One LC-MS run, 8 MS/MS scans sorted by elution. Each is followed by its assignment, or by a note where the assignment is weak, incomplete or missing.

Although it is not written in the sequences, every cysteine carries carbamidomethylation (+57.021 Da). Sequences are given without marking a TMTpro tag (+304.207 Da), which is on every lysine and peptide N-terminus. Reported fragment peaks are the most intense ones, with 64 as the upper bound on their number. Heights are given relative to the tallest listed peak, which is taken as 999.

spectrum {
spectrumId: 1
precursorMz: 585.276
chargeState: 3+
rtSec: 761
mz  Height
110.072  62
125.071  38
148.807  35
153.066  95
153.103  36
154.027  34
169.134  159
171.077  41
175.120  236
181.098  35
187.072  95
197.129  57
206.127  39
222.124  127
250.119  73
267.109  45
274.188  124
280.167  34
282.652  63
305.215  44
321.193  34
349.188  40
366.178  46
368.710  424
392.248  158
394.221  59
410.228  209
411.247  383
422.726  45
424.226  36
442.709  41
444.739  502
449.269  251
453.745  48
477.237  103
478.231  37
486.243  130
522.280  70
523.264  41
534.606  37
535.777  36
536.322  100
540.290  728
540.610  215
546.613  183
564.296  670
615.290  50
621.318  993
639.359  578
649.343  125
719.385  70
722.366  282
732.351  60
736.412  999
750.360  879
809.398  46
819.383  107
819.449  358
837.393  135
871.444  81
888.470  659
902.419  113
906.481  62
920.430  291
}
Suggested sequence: SGDGEST(ph)PVEHVR [0.99]
Ions assigned: y_1 = 175.120 | y_2 = 274.188 | y_3 = 411.247 | y_3 2+ = 206.127 | y_4 = 540.290 | y_5 = 639.359 | y_6 = 736.412 | y_6 2+ = 368.710 | b_1 = 392.248 | b_2 = 449.269 | b_3 = 564.296 | b_4 = 621.318 | b_5 = 750.360 | b_6 = 837.393 | y_3-NH3 = 394.221 | y_4-H2O = 522.280 | y_4-NH3 = 523.264 | y_6-NH3 = 719.385 | y_7-H3PO4 = 819.449 | y_7-H3PO4 2+ = 410.228 | y_8-H3PO4 = 906.481 | y_8-H3PO4 2+ = 453.745 | b_5-H2O = 732.351 | b_6-H2O = 819.383 | b_7-H3PO4 = 920.430 | a_5 = 722.366 | a_6 = 809.398 | int PV-CO = 169.134 | int GE = 187.072 | int PV = 197.129 | int EH = 267.109 | int VEH = 366.178 | immonium H = 110.072 | whole tag = 305.215

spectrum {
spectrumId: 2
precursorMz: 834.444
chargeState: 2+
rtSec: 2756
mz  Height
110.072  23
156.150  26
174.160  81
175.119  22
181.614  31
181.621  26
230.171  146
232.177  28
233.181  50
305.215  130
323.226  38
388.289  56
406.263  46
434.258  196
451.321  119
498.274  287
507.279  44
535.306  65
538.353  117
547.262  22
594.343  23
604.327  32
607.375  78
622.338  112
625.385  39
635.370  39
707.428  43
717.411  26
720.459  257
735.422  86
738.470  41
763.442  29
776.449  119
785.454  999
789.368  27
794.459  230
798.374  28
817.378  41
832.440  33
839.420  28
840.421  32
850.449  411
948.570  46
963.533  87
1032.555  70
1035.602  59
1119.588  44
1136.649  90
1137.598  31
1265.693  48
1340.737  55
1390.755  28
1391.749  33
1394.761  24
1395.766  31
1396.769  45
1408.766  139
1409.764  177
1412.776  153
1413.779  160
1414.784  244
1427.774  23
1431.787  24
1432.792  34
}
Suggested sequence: ETSLDIS(ph)SK [0.98]
Ions assigned: y_1 = 451.321 | y_2 = 538.353 | b_1 = 434.258 | b_2 = 535.306 | b_3 = 622.338 | b_4 = 735.422 | b_5 = 850.449 | b_6 = 963.533 | y_3-H3PO4 = 607.375 | y_4-H3PO4 = 720.459 | y_6-H3PO4 = 948.570 | y_7-H3PO4 = 1035.602 | y_8-H3PO4 = 1136.649 | b_3-H2O = 604.327 | b_4-H2O = 717.411 | b_5-H2O = 832.440 | b_7-H3PO4 = 1032.555 | b_8-H3PO4 = 1119.588 | a_1 = 406.263 | a_3 = 594.343 | a_4 = 707.428 | p-H3PO4 2+ = 785.454 | whole tag = 305.215

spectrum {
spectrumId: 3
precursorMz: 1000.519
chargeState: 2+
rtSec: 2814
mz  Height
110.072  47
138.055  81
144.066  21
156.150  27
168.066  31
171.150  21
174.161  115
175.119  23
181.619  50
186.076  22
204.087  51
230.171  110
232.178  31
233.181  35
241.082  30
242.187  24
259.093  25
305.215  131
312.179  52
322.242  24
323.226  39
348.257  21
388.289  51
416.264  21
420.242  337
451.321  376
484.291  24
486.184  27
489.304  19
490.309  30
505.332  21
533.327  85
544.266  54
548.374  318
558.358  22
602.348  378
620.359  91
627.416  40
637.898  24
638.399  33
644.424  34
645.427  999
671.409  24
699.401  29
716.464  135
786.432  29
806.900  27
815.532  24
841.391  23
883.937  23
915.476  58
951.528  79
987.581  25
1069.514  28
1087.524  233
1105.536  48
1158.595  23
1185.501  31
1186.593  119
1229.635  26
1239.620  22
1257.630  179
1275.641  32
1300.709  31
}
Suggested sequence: DLS(ph)PSEGDVAPPK [0.95]
Ions assigned: y_1 = 451.321 | y_2 = 548.374 | y_3 = 645.427 | y_4 = 716.464 | y_5 = 815.532 | y_7 = 987.581 | y_10 = 1300.709 | b_1 = 420.242 | b_2 = 533.327 | b_8 = 1185.501 | y_3-H2O = 627.416 | b_3-H3PO4 = 602.348 | b_4-H3PO4 = 699.401 | b_5-H3PO4 = 786.432 | b_6-H3PO4 = 915.476 | b_8-H3PO4 = 1087.524 | b_9-H3PO4 = 1186.593 | b_10-H3PO4 = 1257.630 | a_2 = 505.332 | p-H3PO4 2+ = 951.528 | int PSEGD = 486.184 | whole tag = 305.215

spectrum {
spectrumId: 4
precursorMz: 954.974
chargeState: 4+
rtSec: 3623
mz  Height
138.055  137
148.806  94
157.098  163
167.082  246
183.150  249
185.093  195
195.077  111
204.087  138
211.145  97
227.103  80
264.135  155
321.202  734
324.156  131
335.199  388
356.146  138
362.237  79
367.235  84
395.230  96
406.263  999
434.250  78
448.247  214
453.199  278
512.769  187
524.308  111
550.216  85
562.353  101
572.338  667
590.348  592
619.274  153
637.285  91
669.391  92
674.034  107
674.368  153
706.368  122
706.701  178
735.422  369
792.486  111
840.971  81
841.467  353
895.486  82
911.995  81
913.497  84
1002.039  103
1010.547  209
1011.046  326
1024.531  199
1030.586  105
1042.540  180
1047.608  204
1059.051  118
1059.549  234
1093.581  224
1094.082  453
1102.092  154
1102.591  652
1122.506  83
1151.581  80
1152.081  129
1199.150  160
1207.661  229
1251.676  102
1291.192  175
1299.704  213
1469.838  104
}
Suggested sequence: TPSPPEEPS(ph)PLPSPTAS(ph)PNHTLAPASPAPVRPR [0.40]; TPSPPEEPS(ph)PLPS(ph)PTASPNHTLAPASPAPVRPR [0.25]; TPS(ph)PPEEPSPLPSPTAS(ph)PNHTLAPASPAPVRPR [0.05]; TPSPPEEPSPLPS(ph)PTAS(ph)PNHTLAPASPAPVRPR [0.05]
These differ only in where the modification sits.
Ions assigned for the leading candidate: y_7 = 792.486 | y_10 = 1047.608 | y_10 2+ = 524.308 | y_14 = 1469.838 | y_14 2+ = 735.422 | y_16 2+ = 840.971 | y_20 3+ = 706.368 | b_1 = 406.263 | b_3 = 590.348 | b_6 = 913.497 | b_7 = 1042.540 | y_10-NH3 = 1030.586 | y_22-H3PO4 2+ = 1102.092 | b_3-H2O = 572.338 | b_4-H2O = 669.391 | b_6-H2O = 895.486 | b_7-H2O = 1024.531 | a_3 = 562.353 | int PPE = 324.156 | int PEE = 356.146 | int PLPS = 395.230 | int PPEE = 453.199 | int PSPPEE = 637.285 | y_20 3+ isotope = 706.701

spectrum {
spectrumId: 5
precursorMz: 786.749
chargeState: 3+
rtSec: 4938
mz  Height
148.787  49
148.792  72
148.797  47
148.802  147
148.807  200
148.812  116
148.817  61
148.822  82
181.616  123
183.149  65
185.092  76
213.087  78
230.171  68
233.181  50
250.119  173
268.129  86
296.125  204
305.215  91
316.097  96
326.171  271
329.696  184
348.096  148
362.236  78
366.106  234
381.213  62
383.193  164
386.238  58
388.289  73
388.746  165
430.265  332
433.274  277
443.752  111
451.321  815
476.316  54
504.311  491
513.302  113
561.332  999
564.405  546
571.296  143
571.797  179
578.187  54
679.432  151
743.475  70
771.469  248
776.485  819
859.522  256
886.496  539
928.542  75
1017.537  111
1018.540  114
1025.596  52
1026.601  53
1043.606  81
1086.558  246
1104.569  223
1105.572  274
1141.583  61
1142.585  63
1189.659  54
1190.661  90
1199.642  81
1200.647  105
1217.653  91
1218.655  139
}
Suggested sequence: GAAGPLDMSLPST(ph)PDIK [0.95]
Ions assigned: y_1 = 451.321 | y_2 = 564.405 | y_3 = 679.432 | y_4 = 776.485 | y_4 2+ = 388.746 | y_7 = 1141.583 | y_7 2+ = 571.296 | b_1 = 362.236 | b_2 = 433.274 | b_3 = 504.311 | b_4 = 561.332 | b_6 = 771.469 | b_7 = 886.496 | b_8 = 1017.537 | b_9 = 1104.569 | b_10 = 1217.653 | y_5-H3PO4 = 859.522 | y_5-H3PO4 2+ = 430.265 | y_7-H3PO4 = 1043.606 | b_9-H2O = 1086.558 | b_10-H2O = 1199.642 | a_3 = 476.316 | a_6 = 743.475 | a_10 = 1189.659 | int PS = 185.092 | int PD = 213.087 | int PLD = 326.171 | int PST(ph)-H2O = 348.096 | int PST(ph) = 366.106 | int GPLD = 383.193 | int PST(ph)PD = 578.187 | whole tag = 305.215 | y_7 2+ isotope = 571.797 | b_8 isotope = 1018.540 | b_9 isotope = 1105.572 | y_7 isotope = 1142.585 | b_10-H2O isotope = 1200.647

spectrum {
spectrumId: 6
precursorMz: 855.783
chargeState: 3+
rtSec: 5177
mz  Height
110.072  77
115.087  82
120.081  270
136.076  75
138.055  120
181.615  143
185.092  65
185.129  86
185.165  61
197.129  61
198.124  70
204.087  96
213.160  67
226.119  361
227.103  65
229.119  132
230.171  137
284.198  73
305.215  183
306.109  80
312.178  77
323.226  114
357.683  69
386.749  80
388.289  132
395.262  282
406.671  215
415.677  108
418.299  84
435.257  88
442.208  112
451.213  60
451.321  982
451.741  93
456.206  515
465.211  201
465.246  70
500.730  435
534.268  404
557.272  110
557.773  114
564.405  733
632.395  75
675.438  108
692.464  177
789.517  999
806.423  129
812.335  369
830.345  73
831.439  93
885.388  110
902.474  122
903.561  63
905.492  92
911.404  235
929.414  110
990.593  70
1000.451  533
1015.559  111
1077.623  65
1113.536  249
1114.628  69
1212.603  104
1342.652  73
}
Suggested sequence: CS(ph)PTVALVEFSSNPQLK [0.99]
Ions assigned: y_1 = 451.321 | y_2 = 564.405 | y_3 = 692.464 | y_4 = 789.517 | y_4 2+ = 395.262 | y_5 = 903.561 | y_6 = 990.593 | y_7 = 1077.623 | b_1 = 465.246 | b_4 = 830.345 | b_5 = 929.414 | b_6 = 1000.451 | b_7 = 1113.536 | b_8 = 1212.603 | y_3-NH3 = 675.438 | y_4-NH3 2+ = 386.749 | b_2-H3PO4 = 534.268 | b_4-H2O = 812.335 | b_5-H3PO4 = 831.439 | b_5-H2O = 911.404 | b_6-H3PO4 = 902.474 | b_7-H3PO4 = 1015.559 | b_8-H3PO4 = 1114.628 | int AL = 185.129 | int LV-CO = 185.165 | int PQ-CO = 198.124 | int LV = 213.160 | int PQ = 226.119 | int VE = 229.119 | int VAL = 284.198 | immonium F = 120.081 | whole tag = 305.215

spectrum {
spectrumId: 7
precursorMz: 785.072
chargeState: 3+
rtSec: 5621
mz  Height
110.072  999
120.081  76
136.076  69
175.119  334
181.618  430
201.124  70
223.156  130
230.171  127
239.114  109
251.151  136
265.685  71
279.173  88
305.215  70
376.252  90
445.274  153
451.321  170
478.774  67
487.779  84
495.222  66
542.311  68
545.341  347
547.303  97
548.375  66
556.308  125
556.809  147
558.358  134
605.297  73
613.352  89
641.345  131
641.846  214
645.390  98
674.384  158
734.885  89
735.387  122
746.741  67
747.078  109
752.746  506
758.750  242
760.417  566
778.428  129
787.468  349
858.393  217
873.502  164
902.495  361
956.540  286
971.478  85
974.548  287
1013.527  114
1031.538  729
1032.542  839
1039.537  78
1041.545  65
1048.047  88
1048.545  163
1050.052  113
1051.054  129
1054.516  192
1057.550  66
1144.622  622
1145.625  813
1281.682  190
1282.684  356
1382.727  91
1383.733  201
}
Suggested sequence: AS(ph)LSDLTHLEDIEGLTVR [0.90]; ASLS(ph)DLTHLEDIEGLTVR [0.10]
These differ only in where the modification sits.
Ions assigned for the leading candidate: y_1 = 175.119 | y_5 = 545.341 | y_6 = 674.384 | y_7 = 787.468 | y_8 = 902.495 | y_9 = 1031.538 | y_10 = 1144.622 | y_11 = 1281.682 | y_11 2+ = 641.345 | y_12 = 1382.727 | b_1 = 376.252 | b_5 = 858.393 | b_6 = 971.478 | b_8 2+ = 605.297 | y_9-H2O = 1013.527 | b_2-H3PO4 = 445.274 | b_3-H3PO4 = 558.358 | b_4-H3PO4 = 645.390 | b_5-H3PO4 = 760.417 | b_6-H3PO4 = 873.502 | b_7-H3PO4 = 974.548 | b_7-H2O = 1054.516 | b_8-H3PO4 2+ = 556.308 | b_11-H3PO4 2+ = 734.885 | int LS = 201.124 | int HL-CO = 223.156 | int TH = 239.114 | int HL = 251.151 | int HLED = 495.222 | immonium H = 110.072 | whole tag = 305.215 | b_8-H3PO4 2+ isotope = 556.809 | b_11-H3PO4 2+ isotope = 735.387 | y_9 isotope = 1032.542 | y_10 isotope = 1145.625

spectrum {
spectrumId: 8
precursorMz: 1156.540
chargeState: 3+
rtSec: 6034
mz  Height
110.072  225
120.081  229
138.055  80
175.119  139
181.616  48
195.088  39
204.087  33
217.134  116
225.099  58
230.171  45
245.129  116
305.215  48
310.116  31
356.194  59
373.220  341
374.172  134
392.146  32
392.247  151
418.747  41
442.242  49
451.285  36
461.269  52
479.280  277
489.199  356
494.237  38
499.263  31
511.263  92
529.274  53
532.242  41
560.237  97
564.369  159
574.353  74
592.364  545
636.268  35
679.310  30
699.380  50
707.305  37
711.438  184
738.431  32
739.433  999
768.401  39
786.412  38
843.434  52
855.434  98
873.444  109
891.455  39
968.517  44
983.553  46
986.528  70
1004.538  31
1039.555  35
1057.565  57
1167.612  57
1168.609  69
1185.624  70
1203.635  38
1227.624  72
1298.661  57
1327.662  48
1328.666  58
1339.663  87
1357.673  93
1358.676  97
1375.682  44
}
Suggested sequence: SSLFPFEDAFLDDSHGDQALSSGLSS(ph)PTR [0.95]
Ions assigned: y_1 = 175.119 | y_3 = 373.220 | b_1 = 392.247 | b_2 = 479.280 | b_3 = 592.364 | b_4 = 739.433 | b_6 = 983.553 | b_8 = 1227.624 | b_9 = 1298.661 | y_3-NH3 = 356.194 | y_4-H3PO4 = 442.242 | y_5-H3PO4 = 529.274 | y_7-H3PO4 = 699.380 | y_8-H3PO4 = 786.412 | y_9-H3PO4 = 873.444 | y_10-H3PO4 = 986.528 | y_11-H3PO4 = 1057.565 | y_12-H3PO4 = 1185.624 | y_14-H3PO4 = 1357.673 | b_2-H2O = 461.269 | b_3-H2O = 574.353 | a_2 = 451.285 | a_3 = 564.369 | a_4 = 711.438 | int HG = 195.088 | int FP-CO = 217.134 | int SH = 225.099 | int FP = 245.129 | int HGD = 310.116 | int PFE = 374.172 | int FED = 392.146 | int PFED = 489.199 | int PFEDA = 560.237 | int PFEDAF = 707.305 | immonium H = 110.072 | immonium F = 120.081 | whole tag = 305.215 | y_14-H3PO4 isotope = 1358.676

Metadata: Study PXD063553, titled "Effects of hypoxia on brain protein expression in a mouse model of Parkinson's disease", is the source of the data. Sample origin: Mus musculus. The study tests whether chronic continuous hypoxia (11% oxygen) prevents neurodegeneration in a mouse Parkinson's disease model made by intrastriatal injection of alpha-synuclein preformed fibrils, with alpha-synuclein monomer as the control. Substantia nigra proteomes and phosphoproteomes from four groups (monomer or fibril injection, each under normoxia or hypoxia) were quantified by TMTpro multiplexing. Recorded for this sample: strain: C57BL/6J; material: substantia nigra; extract: phosphopeptide enrichment (Fe-NTA); method: TMTpro multiplex, Orbitrap LC-MS/MS; mixed conditions: alpha-synuclein monomer or preformed fibril injection, normoxia (21% oxygen) or hypoxia (11% oxygen). Digested with trypsin. The method of fragmentation was HCD.